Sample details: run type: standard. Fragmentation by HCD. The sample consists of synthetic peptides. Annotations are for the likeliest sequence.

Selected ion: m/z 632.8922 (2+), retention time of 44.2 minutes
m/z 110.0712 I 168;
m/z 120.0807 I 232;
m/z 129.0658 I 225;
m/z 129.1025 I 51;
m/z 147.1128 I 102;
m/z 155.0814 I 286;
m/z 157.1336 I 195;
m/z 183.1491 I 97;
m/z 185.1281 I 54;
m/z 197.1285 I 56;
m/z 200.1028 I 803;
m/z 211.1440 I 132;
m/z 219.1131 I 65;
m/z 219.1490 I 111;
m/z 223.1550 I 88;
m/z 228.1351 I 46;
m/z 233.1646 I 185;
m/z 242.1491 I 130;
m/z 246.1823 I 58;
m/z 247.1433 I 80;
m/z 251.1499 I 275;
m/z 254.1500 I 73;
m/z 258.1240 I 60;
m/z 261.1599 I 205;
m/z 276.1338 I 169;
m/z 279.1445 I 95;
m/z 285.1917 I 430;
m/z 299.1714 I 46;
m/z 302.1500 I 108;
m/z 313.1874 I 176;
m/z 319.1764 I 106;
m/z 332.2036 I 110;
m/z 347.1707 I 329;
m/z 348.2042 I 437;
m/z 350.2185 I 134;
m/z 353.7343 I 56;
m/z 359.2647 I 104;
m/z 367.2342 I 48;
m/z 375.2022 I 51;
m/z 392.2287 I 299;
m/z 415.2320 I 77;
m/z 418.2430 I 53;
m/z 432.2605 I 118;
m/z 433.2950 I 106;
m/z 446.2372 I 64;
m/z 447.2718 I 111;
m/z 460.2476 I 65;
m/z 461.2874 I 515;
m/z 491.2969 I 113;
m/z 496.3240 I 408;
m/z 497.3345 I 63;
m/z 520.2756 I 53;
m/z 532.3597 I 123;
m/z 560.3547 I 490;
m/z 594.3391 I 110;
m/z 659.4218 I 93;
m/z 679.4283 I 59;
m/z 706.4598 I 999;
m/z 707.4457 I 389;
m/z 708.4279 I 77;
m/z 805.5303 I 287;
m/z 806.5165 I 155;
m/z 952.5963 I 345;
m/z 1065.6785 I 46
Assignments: y6 706.4598 | b3 200.1028 | int. PIHL 461.2874 | y10-NH3^2+ 560.3547 | int. PIH 348.2042 | a4 285.1917 | y4 496.3240 | y8 952.5963 | y7 805.5303 | int. IH 251.1499 | imm(F) 120.0807 | b2 129.0658 | int. IF 261.1599 | int. AI-CO 157.1336 | int. IF-CO 233.1646 | b4 313.1874 | imm(H) 110.0712 | int. HLV 350.2185 | int. PI 211.1440 | int. GAI 242.1491 | int. VPIH 447.2718 | int. FV-CO 219.1490 | y3 359.2647 | y1 147.1128 | int. PI-CO 183.1491 | int. IH-CO 223.1550 | int. FV 247.1433 | y2 246.1823 | y6^2+ 353.7343 | int. VP 197.1285 | int. AI 185.1281 | y1-H2O 129.1025 | y9 1065.6785
Peptide call: AGAIFVPIHLVK
Est. probability: 0.99
Modified residues: none | Theoretical neutral mass: 1263.7703 Da | Bond coverage: 9 of 11